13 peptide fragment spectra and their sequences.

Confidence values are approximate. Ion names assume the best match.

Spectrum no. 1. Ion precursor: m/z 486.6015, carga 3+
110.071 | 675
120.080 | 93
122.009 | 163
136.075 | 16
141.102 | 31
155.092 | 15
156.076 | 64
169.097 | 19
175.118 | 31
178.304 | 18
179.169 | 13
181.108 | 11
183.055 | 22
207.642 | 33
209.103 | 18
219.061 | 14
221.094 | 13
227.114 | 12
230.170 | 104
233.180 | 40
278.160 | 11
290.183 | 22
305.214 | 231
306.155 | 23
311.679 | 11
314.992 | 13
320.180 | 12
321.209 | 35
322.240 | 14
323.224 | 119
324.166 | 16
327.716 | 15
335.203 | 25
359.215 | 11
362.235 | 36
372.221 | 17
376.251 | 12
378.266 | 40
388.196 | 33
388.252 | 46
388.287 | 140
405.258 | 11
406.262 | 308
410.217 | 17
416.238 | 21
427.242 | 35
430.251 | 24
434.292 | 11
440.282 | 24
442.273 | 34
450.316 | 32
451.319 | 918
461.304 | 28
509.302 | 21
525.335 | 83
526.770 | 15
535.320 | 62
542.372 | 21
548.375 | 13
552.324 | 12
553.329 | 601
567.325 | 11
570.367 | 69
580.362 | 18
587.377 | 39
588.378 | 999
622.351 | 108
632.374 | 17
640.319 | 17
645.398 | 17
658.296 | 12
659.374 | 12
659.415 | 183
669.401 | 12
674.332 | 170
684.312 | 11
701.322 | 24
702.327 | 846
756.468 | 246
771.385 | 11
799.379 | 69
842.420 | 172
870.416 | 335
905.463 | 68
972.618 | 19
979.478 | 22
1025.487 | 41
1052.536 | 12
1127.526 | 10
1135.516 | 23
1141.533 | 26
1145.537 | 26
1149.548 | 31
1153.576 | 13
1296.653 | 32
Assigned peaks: imm H at 110.071; imm F at 120.080; int. PA-28 at 141.102; int. PA at 169.097; int. AH-28 at 181.108; int. AH at 209.103; whole tag at 305.214; int. PAH at 306.155; a1 at 378.266; b1 at 406.262; y1-17 at 434.292; y1 at 451.319; a2 at 525.335; y6^2 at 526.770; b2-18 at 535.320; b2 at 553.329; y2-18 at 570.367; y2 at 588.378; y3 at 659.415; a3 at 674.332; b3-18 at 684.312; b3 at 702.327; y4 at 756.468; a4 at 771.385; b4 at 799.379; a5 at 842.420; b5 at 870.416; y5 at 905.463; y6 at 1052.536
ID: [+304.2071]-TFC[+45.9877]PAHK[+304.2071], 90%
Protein match: Fatty acid synthase (Fasn, P19096)

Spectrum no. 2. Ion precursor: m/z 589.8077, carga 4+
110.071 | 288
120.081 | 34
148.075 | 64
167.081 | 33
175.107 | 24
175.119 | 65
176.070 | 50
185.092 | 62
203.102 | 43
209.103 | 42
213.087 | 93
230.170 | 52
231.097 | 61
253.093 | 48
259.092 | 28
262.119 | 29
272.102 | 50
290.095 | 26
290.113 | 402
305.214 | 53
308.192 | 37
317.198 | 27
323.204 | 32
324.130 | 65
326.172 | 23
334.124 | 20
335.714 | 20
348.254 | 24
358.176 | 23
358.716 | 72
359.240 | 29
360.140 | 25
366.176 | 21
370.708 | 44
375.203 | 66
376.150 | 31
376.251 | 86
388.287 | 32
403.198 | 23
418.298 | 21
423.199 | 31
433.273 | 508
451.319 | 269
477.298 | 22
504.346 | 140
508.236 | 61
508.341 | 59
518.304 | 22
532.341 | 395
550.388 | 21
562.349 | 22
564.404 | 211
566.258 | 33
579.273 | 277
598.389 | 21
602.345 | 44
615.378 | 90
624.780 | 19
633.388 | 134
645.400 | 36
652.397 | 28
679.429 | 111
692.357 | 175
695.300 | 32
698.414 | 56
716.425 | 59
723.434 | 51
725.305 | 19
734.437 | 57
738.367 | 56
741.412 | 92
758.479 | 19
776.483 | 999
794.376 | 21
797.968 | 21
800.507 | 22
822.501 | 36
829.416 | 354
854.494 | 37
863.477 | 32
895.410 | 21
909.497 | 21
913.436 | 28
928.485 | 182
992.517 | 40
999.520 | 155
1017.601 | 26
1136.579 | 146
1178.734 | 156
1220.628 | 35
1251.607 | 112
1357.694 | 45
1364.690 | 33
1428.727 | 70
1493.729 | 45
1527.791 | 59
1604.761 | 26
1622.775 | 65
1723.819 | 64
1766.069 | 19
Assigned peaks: imm H at 110.071; int. TT-28 at 175.107; y1 at 175.119; int. TT-18 at 185.092; int. TT at 203.102; int. HA at 209.103; int. TE-18 at 213.087; int. TE at 231.097; int. DH at 253.093; int. EE at 259.092; whole tag at 305.214; int. DHA at 324.130; int. LAC[+45.9877] at 334.124; a1 at 348.254; y3 at 359.240; int. TEE at 360.140; int. IDH at 366.176; b1 at 376.251; int. DHAV at 423.199; b2 at 433.273; a3 at 504.346; y4 at 508.236; b3 at 532.341; y5 at 579.273; b4-18 at 615.378; b4 at 633.388; y6 at 692.357; b5-18 at 716.425; b5 at 734.437; y13-18^2 at 738.367; y7 at 829.416; b6 at 863.477; y8 at 928.485; b7 at 992.517; y9 at 999.520; y10 at 1136.579; b9 at 1220.628; y11 at 1251.607; b10 at 1357.694; y12 at 1364.690; b11 at 1428.727; y13 at 1493.729; b12 at 1527.791; y14-18 at 1604.761; y14 at 1622.775; y15 at 1723.819
ID: [+304.2071]-AGVTTEEIDHAVHLAC[+45.9877]IAR, 90%
Protein match: Methionine aminopeptidase 1 (Metap1, Q8BP48)

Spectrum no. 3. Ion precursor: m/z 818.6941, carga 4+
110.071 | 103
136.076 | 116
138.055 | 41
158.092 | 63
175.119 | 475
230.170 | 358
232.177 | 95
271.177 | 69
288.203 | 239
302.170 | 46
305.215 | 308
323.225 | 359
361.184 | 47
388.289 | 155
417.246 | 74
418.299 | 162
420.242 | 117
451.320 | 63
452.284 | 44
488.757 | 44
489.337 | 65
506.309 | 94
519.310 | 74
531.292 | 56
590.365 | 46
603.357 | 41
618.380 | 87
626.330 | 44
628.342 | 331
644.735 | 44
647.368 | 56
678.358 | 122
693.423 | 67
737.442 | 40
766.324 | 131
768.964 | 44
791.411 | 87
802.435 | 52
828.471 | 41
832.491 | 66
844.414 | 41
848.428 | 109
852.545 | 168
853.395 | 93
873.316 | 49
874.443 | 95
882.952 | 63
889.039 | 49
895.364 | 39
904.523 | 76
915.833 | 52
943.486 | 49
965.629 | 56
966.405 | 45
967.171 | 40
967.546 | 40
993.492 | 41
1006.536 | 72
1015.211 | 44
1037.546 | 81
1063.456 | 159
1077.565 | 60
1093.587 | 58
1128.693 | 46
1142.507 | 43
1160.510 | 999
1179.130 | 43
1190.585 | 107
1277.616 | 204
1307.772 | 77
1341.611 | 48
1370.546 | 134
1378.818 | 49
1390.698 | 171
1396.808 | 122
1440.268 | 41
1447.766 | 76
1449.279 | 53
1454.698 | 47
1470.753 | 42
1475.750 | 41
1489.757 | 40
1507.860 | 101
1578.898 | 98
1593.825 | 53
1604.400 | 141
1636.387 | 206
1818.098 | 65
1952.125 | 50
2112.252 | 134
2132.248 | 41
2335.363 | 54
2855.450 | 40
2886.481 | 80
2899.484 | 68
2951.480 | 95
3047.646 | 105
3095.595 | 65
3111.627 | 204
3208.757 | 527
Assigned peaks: y1-17 at 158.092; y1 at 175.119; y2-17 at 271.177; y2 at 288.203; whole tag at 305.215; y3 at 417.246; b1 at 418.299; b2 at 489.337; b5^2 at 590.365; b3 at 618.380; y6 at 766.324; y13-17^2 at 874.443; y13^2 at 882.952; y7 at 895.364; y8 at 966.405; y9 at 1063.456; y10-18 at 1142.507; y10 at 1160.510; b6 at 1307.772; b7 at 1378.818; b8 at 1507.860; b9 at 1578.898; precursor^2 at 1636.387; b11 at 2112.252
ID: [+304.2071]-LAEK[+304.2071]EQAEATK[+304.2071]PPAEAC[+45.9877]EELR, 90%
Protein match: Ankycorbin (Rai14, Q9EP71)

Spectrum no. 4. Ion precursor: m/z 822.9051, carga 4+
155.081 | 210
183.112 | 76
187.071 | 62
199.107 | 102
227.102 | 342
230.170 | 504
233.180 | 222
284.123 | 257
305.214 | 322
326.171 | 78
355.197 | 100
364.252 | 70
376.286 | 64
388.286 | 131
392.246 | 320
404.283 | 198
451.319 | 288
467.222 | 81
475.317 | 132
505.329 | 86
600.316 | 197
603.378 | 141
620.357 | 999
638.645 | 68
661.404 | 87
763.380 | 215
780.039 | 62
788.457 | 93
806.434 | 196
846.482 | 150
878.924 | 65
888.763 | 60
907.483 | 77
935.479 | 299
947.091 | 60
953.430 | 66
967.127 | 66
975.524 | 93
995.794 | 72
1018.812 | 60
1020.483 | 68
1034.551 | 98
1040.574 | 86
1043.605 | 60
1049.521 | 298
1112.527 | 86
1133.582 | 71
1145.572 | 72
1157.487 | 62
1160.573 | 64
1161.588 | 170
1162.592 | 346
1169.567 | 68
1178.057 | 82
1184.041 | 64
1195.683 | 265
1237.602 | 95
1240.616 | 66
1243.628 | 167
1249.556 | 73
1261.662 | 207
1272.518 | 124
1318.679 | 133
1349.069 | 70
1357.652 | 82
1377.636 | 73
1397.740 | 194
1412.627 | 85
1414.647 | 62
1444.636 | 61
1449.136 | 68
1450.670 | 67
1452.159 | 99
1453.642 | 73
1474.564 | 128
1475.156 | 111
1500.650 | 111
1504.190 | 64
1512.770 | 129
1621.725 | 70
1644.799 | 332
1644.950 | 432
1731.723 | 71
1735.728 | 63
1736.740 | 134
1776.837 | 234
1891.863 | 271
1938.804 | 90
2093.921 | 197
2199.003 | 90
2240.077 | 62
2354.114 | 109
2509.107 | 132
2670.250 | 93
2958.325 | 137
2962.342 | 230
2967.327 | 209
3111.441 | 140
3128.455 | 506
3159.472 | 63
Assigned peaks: whole tag at 305.214; a1 at 364.252; b1 at 392.246; y1 at 451.319; b2 at 505.329; y2 at 600.316; b3 at 620.357; y3 at 763.380; b4 at 806.434; y9^2 at 878.924; a5 at 907.483; b5 at 935.479; b6 at 1049.521; y4 at 1195.683; y6 at 1397.740; y7 at 1512.770; precursor^2 at 1644.799; b12 at 1776.837; b13 at 1891.863; b15 at 2093.921; y13 at 2240.077; y14 at 2354.114
ID: [+304.2071]-SLDWENPTEREDDSDK[+304.2071]YC[+45.9877]K[+304.2071], 90%
Protein match: Glycogen debranching enzyme (Agl, F8VPN4)

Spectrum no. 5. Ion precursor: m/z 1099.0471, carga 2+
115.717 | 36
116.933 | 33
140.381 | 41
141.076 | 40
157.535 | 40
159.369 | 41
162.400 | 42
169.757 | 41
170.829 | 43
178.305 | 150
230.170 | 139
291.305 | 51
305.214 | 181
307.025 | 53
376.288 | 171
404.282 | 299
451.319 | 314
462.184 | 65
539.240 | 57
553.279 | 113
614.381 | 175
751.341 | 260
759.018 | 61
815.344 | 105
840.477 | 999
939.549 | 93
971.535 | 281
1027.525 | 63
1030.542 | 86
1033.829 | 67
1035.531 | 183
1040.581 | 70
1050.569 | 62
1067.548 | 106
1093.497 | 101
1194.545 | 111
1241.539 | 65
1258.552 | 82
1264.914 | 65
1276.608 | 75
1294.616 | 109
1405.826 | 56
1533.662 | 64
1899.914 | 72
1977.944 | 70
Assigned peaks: whole tag at 305.214; a1 at 376.288; b1 at 404.282; y1 at 451.319; b2 at 553.279; y2 at 614.381; b4-64 at 751.341; b4 at 815.344; y4 at 840.477; y5 at 939.549; y6 at 1040.581; b7-64 at 1093.497; b8-64 at 1194.545; b8 at 1258.552
ID: [+304.2071]-VC[+45.9877]M[+15.9949]DLNDTVPEYK[+304.2071], 90%

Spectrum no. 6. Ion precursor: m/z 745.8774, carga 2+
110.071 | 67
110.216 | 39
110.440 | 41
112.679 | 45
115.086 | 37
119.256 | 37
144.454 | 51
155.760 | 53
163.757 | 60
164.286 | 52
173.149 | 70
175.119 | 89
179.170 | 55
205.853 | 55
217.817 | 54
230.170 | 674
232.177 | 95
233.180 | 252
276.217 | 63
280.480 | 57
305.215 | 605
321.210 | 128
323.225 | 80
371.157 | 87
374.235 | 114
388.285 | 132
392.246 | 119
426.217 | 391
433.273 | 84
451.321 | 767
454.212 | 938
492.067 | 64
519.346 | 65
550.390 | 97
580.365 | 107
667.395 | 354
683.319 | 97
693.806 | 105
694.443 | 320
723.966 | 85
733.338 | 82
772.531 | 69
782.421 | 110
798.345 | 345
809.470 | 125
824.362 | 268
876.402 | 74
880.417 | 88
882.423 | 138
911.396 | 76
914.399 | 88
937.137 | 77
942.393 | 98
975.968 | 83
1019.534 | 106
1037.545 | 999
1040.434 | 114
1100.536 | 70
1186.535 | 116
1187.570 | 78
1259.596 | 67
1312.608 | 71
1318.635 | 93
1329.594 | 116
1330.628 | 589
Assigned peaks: whole tag at 305.215; int. PGTD at 371.157; a1 at 426.217; y1 at 451.321; b1 at 454.212; y2 at 580.365; y3 at 667.395; y4 at 782.421; b5 at 824.362; b6 at 911.396; y7-18 at 1019.534; y7 at 1037.545; b7 at 1040.434
ID: [+304.2071]-C[+45.9877]PGTDSEK[+304.2071], 90%
Protein match: Glycylpeptide N-tetradecanoyltransferase 2 (Nmt2, O70311)

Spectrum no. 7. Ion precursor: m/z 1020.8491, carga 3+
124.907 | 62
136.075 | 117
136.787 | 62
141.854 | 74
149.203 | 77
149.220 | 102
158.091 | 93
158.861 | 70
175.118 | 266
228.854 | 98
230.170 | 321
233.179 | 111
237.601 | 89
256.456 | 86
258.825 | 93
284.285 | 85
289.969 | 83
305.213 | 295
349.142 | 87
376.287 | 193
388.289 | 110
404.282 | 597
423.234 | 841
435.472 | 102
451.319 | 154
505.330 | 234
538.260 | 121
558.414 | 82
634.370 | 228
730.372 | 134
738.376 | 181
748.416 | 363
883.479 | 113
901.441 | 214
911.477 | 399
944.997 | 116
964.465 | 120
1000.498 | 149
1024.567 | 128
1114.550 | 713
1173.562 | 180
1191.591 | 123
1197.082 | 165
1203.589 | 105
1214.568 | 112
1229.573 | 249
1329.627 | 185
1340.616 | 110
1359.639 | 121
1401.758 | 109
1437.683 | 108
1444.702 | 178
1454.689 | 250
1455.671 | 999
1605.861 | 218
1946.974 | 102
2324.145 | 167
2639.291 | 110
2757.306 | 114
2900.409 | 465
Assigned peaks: imm Y at 136.075; y1-17 at 158.091; y1 at 175.118; whole tag at 305.213; a1 at 376.287; b1 at 404.282; y3 at 423.234; b2 at 505.330; y4 at 538.260; b3 at 634.370; y6 at 738.376; b4 at 748.416; a5 at 883.479; y7 at 901.441; b5 at 911.477; y8 at 1000.498; b6 at 1024.567; y9 at 1114.550; b7 at 1173.562; b15-17^2 at 1197.082; y10 at 1229.573; y11-18 at 1340.616; y12 at 1455.671; b8 at 1605.861; b11 at 1946.974
ID: [+304.2071]-VTENYLC[+45.9877]K[+304.2071]PEDNVYSIDFTR, 90%
Protein match: Protein unc-119 homolog B (Unc119b, Q8C4B4)

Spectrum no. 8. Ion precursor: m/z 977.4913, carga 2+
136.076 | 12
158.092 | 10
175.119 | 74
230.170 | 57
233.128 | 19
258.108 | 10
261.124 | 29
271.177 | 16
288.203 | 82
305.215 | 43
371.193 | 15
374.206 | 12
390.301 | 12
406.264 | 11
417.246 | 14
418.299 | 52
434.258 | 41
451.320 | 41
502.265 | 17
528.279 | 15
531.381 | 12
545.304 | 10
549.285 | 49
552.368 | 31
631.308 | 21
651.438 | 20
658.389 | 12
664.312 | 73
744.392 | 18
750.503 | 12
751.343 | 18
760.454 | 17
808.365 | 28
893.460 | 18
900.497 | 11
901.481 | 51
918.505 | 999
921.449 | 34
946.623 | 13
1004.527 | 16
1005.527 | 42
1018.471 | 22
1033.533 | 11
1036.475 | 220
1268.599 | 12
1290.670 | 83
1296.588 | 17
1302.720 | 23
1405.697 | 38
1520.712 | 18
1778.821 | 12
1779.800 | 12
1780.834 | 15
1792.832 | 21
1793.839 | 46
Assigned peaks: imm Y at 136.076; y1-17 at 158.092; y1 at 175.119; int. PY-28 at 233.128; int. QE at 258.108; int. PY at 261.124; y2-17 at 271.177; y2 at 288.203; whole tag at 305.215; int. IQE at 371.193; int. PYI at 374.206; a1 at 406.264; y3 at 417.246; b1 at 434.258; int. PYIQ at 502.265; y4-17 at 528.279; y4 at 545.304; b2 at 549.285; int. PYIQE at 631.308; y5 at 658.389; b3 at 664.312; int. PYIQEL at 744.392; b4 at 751.343; b5 at 808.365; a6 at 893.460; y7-18 at 900.497; y7-17 at 901.481; y7 at 918.505; b6 at 921.449; b7-18 at 1018.471; y8 at 1033.533; b7 at 1036.475; a9 at 1268.599; y11 at 1290.670; b9 at 1296.588; y12 at 1405.697; y13 at 1520.712
ID: [TMTpro]-EDDSGLDPYIQELR, 99%
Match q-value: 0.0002 | Protein match: Uroporphyrinogen-III synthase (Uros, P51163)

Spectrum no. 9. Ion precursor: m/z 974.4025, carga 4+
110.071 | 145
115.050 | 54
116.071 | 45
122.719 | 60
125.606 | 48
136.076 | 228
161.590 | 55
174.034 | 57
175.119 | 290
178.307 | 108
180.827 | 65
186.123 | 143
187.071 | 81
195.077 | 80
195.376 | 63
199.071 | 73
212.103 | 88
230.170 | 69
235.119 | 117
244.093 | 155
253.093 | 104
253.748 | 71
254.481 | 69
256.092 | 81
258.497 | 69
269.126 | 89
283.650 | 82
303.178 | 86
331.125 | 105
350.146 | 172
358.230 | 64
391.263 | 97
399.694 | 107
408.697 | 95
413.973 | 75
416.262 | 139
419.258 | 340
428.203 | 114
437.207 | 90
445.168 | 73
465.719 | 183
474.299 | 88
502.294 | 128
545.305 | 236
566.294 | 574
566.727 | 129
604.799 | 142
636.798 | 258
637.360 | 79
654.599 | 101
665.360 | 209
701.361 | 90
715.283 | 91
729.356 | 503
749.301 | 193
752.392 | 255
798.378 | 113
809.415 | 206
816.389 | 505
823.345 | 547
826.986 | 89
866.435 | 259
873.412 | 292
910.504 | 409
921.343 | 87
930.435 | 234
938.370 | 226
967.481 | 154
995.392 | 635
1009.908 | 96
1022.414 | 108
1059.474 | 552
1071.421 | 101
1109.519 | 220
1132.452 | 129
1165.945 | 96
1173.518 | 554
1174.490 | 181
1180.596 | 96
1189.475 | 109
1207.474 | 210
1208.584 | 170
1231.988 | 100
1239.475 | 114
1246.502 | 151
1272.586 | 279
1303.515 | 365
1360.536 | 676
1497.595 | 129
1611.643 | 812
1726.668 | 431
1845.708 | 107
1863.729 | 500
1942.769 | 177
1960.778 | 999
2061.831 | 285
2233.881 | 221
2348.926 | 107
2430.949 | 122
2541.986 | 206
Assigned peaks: imm H at 110.071; int. GG at 115.050; imm Y at 136.076; y1 at 175.119; int. GE at 187.071; int. PH at 235.119; int. EN at 244.093; int. HD at 253.093; y2 at 303.178; int. SGGE at 331.125; int. PHD at 350.146; a1 at 391.263; y3 at 416.262; b1 at 419.258; b2-64 at 502.294; y4 at 545.305; b2 at 566.294; y9^2 at 566.727; b3-64 at 665.360; a3 at 701.361; b3 at 729.356; y14^2 at 749.301; b4-64 at 752.392; b4-18 at 798.378; b5-64 at 809.415; b4 at 816.389; y6 at 823.345; b6-64 at 866.435; b5 at 873.412; y7-17 at 921.343; b6 at 930.435; y7 at 938.370; y8 at 995.392; y20-18^2 at 1022.414; b7 at 1059.474; b8-64 at 1109.519; y9 at 1132.452; y23-17^2 at 1165.945; b8 at 1173.518; y10 at 1189.475; b9-64 at 1208.584; y24-17^2 at 1239.475; y11 at 1246.502; b9 at 1272.586; y12 at 1303.515; y13 at 1360.536; y14 at 1497.595; y16 at 1611.643; y17 at 1726.668; y18-18 at 1845.708; y18 at 1863.729; y19-18 at 1942.769; y19 at 1960.778; y20 at 2061.831; y22 at 2233.881; y24-64 at 2430.949
ID: [+304.2071]-NM[+15.9949]YSGGENVQM[+15.9949]NGDTPHDGGHGGGGHGDC[+45.9877]EELQR, 90%
Protein match: Electrogenic sodium bicarbonate cotransporter 1 (Slc4a4, O88343)

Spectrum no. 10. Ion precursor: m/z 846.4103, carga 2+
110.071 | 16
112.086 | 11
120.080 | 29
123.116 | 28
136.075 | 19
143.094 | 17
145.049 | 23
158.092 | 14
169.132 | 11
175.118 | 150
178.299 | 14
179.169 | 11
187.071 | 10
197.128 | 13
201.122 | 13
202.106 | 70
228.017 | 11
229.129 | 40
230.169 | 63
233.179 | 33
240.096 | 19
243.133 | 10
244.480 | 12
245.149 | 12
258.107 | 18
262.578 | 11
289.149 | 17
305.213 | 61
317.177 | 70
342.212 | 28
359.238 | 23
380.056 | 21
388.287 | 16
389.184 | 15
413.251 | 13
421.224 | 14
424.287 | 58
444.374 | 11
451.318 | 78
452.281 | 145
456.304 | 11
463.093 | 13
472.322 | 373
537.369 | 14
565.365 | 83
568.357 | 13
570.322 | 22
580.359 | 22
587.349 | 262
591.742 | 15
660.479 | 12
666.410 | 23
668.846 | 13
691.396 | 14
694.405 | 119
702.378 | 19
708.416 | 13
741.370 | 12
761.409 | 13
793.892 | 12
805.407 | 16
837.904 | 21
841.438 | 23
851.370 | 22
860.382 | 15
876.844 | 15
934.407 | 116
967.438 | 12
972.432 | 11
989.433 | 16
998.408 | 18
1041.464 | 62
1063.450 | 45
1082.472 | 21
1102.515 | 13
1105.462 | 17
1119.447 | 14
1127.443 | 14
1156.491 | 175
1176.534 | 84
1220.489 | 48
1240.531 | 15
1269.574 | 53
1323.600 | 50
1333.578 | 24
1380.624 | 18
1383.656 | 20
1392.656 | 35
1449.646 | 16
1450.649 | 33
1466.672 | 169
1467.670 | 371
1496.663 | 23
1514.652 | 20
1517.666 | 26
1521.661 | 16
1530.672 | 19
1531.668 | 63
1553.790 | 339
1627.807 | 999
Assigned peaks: imm R-17 at 112.086; imm F at 120.080; y1-17 at 158.092; y1 at 175.118; y2-17 at 229.129; whole tag at 305.213; y3-17 at 342.212; y3 at 359.238; int. C[+45.9877]DD at 380.056; a1 at 424.287; b1 at 452.281; y4 at 472.322; a2 at 537.369; b2 at 565.365; y5-17 at 570.322; y5 at 587.349; a3 at 666.410; b3 at 694.405; y6 at 702.378; b4 at 841.438; y7 at 851.370; y8-64 at 934.407; b5-18 at 972.432; y8 at 998.408; b6-64 at 1041.464; y9-64 at 1063.450; b6 at 1105.462; y9 at 1127.443; b7-64 at 1156.491; y10-64 at 1176.534; b7 at 1220.489; y10 at 1240.531; b8-64 at 1269.574; b8 at 1333.578
ID: [+304.2071]-FLEM[+15.9949]C[+45.9877]DDLLAR, 90%
Protein match: Heat shock 70 kDa protein 4 (Hspa4, Q61316)

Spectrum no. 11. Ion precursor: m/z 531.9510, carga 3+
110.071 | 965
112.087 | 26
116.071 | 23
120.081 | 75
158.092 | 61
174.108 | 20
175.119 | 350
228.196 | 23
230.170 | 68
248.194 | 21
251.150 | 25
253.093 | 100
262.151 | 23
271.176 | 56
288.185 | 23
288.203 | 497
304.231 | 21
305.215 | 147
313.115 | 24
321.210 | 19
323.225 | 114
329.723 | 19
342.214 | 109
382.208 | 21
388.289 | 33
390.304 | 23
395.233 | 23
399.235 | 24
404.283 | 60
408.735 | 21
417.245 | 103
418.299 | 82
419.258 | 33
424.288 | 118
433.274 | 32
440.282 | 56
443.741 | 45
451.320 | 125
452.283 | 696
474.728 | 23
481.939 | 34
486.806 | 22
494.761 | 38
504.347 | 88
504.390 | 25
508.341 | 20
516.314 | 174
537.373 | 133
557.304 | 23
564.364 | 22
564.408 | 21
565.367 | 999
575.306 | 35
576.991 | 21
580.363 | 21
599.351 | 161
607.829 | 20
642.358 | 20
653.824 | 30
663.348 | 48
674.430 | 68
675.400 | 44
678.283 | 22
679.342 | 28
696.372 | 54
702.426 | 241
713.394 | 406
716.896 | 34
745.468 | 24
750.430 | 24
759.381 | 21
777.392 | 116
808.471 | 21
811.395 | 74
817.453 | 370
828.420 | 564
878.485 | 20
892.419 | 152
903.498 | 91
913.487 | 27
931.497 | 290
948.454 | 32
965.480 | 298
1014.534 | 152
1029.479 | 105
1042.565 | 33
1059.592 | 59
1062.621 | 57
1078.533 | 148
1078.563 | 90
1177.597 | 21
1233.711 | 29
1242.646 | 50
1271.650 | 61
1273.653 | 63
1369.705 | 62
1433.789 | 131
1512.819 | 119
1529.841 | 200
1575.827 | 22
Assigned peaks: imm H at 110.071; imm R-17 at 112.087; imm F at 120.081; y1-17 at 158.092; y1 at 175.119; int. LH at 251.150; int. HD at 253.093; y2-17 at 271.176; y2 at 288.203; whole tag at 305.215; y3-18 at 399.235; y3 at 417.245; a1 at 424.288; b1 at 452.283; y4 at 516.314; a2 at 537.373; b2 at 565.367; y5-64 at 599.351; b8^2 at 653.824; y5 at 663.348; a3 at 674.430; b3 at 702.426; y6-64 at 713.394; y6-18 at 759.381; y6 at 777.392; b4 at 817.453; y7-64 at 828.420; y7 at 892.419; a5 at 903.498; b5-18 at 913.487; b5 at 931.497; y8-64 at 965.480; b6-64 at 1014.534; y8 at 1029.479; b6 at 1078.533; y9-64 at 1078.563; b7 at 1177.597; b8-64 at 1242.646
ID: [TMTpro]-FLHDNM[Oxidation]VEIR, 99%
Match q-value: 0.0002 | Protein match: DNA ligase 3 (Lig3, P97386)

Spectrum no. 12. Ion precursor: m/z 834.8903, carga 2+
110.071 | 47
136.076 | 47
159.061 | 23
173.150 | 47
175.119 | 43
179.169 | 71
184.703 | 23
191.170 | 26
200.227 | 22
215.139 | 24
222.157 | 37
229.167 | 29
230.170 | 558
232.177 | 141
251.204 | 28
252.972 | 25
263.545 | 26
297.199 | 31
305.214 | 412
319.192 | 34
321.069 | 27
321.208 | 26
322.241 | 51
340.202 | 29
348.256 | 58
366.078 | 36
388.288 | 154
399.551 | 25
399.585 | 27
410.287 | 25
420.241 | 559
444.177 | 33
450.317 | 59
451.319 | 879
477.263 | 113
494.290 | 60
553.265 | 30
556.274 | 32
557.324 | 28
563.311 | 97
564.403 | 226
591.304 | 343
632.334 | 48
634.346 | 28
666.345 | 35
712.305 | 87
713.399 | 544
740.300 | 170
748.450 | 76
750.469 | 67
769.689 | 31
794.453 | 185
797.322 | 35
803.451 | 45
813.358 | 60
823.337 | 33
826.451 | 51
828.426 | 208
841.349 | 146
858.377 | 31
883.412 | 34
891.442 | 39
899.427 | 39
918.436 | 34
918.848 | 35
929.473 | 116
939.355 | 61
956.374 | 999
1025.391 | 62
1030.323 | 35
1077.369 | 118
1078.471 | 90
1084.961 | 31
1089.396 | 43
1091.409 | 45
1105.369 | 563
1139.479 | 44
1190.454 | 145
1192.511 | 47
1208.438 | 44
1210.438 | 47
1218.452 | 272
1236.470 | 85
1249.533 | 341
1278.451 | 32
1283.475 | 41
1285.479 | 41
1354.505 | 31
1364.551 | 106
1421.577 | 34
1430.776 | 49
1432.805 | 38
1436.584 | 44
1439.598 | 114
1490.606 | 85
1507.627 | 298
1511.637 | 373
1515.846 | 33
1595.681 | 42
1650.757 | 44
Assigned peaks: whole tag at 305.214; int. GNC[+45.9877] at 321.069; int. C[+45.9877]TD at 366.078; b1 at 420.241; y1 at 451.319; b2 at 477.263; a3 at 563.311; y2 at 564.403; b3 at 591.304; a4 at 712.305; y3 at 713.399; b4 at 740.300; a5 at 813.358; b5-18 at 823.337; y4 at 828.426; b5 at 841.349; y5 at 929.473; b6-17 at 939.355; b6 at 956.374; y6 at 1078.471; b7 at 1105.369; a8 at 1190.454; y7 at 1192.511; b8 at 1218.452; y8 at 1249.533
ID: [+304.2071]-DGNC[+45.9877]TDC[+45.9877]IK[+304.2071], 90%
Protein match: Mitochondrial import receptor subunit TOM34 (Tomm34, Q9CYG7)

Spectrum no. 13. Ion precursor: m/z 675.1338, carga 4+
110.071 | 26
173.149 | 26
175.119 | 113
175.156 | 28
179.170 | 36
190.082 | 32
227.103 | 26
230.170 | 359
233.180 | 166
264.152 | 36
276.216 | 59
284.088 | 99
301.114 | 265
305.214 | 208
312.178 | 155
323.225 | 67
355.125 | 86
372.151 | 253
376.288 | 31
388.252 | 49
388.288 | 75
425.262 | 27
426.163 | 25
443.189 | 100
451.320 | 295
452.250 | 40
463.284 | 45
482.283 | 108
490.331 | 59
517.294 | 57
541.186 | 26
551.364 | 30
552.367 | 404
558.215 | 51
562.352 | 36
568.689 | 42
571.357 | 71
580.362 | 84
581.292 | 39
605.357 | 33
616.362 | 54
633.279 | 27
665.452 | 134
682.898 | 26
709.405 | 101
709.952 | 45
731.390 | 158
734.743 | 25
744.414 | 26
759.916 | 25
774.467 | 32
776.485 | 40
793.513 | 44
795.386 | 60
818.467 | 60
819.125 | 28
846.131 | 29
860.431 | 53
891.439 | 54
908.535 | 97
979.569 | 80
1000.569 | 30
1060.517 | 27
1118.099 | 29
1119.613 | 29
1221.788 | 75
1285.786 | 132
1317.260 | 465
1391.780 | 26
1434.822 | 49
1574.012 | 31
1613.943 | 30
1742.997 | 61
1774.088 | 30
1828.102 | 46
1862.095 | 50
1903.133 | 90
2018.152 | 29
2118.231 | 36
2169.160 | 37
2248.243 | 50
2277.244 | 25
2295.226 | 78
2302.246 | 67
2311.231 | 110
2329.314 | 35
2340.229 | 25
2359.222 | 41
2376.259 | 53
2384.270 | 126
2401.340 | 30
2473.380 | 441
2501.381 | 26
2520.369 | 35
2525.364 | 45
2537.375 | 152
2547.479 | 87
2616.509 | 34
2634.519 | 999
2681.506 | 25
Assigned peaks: whole tag at 305.214; y1 at 451.320; b1 at 452.250; b2-64 at 517.294; y2-18 at 562.352; y4^2 at 571.357; y2 at 580.362; b2 at 581.292; b3-64 at 616.362; y3 at 709.405; b4-64 at 731.390; b4 at 795.386; b5-64 at 860.431; y9-18^2 at 1000.569; b7-64 at 1060.517; y5 at 1574.012; y7 at 1774.088; y8 at 1903.133; y9 at 2018.152
ID: [TMTpro]-M[Oxidation]EVDEAEK[TMTpro]K[TMTpro]EEK[TMTpro], 90%
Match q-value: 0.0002 | Protein match: 26S proteasome non-ATPase regulatory subunit 1 (Psmd1, Q3TXS7)

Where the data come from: Sample: Mus musculus. enzyme=trypsin. Measurements were performed with Orbitrap Fusion Lumos as the instrument.